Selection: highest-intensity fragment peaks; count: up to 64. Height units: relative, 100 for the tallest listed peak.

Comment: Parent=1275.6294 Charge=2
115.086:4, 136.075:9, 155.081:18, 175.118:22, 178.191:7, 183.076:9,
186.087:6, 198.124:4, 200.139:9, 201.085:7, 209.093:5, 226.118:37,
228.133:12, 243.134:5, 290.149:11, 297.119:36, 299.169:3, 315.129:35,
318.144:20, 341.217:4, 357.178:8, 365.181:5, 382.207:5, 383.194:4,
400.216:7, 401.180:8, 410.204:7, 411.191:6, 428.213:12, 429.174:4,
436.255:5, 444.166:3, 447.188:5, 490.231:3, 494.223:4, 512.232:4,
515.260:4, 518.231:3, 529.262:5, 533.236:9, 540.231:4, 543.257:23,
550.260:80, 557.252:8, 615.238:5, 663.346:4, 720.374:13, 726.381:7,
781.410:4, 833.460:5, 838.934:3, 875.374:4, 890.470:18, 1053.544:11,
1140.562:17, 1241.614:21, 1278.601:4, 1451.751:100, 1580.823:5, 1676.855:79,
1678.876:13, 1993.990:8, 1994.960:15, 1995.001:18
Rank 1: EANLEPGYPQPLTSYGLGIPYDR - firm, 99%
Mods: none | Molecular formula: C116H172N28O37 | Monoisotopic mass: 2549.2438 Da | Backbone bonds with an ion: 16 of 22 | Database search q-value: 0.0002 | Order taken from the database: E1-A2, P6-Y8, P9-Q10, P11-L12, P20-Y21
Annotation: 136.075 -> imm Y | 155.081 -> int PG | 175.118 -> y1+ | 183.076 -> b2-H2O+ | 186.087 -> int AN | 198.124 -> int PQ-CO | 200.139 -> int NL-CO | 201.085 -> b2+ | 226.118 -> int PQ | 228.133 -> int NL | 243.134 -> int LE | 290.149 -> y2+ | 297.119 -> b3-H2O+ | 299.169 -> int ANL | 315.129 -> b3+ | 318.144 -> int PGY | 341.217 -> int GLGI | 357.178 -> int NLE | 400.216 -> a4+ | 410.204 -> b4-H2O+ | 411.191 -> b4-NH3+ | 428.213 -> b4+ | 436.255 -> int PQPL | 447.188 -> int EPGY | 529.262 -> a5+ | 533.236 -> y4-NH3+ | 540.231 -> b5-NH3+ | 543.257 -> int PGYPQ | 550.260 -> y4+ | 557.252 -> b5+ | 663.346 -> y5+ | 720.374 -> y6+ | 726.381 -> y13++ | 781.410 -> y14-H2O++ | 833.460 -> y7+ | 838.934 -> y15++ | 890.470 -> y8+ | 1053.544 -> y9+ | 1140.562 -> y10+ | 1241.614 -> y11+ | 1451.751 -> y13+ | 1676.855 -> y15+ | 1993.990 -> y18+ | 1995.001 -> y18+ isotope

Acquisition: Peptides were generated by digestion with trypsin. MS instrument: Orbitrap Fusion Lumos.